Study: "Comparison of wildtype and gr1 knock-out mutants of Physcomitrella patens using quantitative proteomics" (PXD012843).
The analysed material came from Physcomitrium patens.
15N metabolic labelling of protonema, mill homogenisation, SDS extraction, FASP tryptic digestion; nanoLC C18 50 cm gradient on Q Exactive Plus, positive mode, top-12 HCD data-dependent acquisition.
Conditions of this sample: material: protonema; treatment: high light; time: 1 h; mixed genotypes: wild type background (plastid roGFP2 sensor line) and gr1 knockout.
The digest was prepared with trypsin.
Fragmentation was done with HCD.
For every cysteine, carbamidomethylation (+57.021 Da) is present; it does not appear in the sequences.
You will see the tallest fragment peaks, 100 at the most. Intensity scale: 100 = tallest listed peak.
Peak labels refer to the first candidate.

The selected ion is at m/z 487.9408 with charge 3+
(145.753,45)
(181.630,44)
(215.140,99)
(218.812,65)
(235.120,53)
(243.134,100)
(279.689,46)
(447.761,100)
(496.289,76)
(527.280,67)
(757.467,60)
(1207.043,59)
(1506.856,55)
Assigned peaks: 243.134 = b2 | 447.761 = y8^2+ | 215.140 = a2 | 496.289 = y9^2+ | 757.467 = y7 | 235.120 = int. PH
Ranked matches: {"LELDPHLEALVGR": 0.90}
Modified residues: none
Molecular formula: C65H108N18O20
Error: +1.3 ppm
Cleavages seen: 4 of 12
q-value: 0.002
Order not shown by the fragments: L1-E2, L3-D4, L7-R13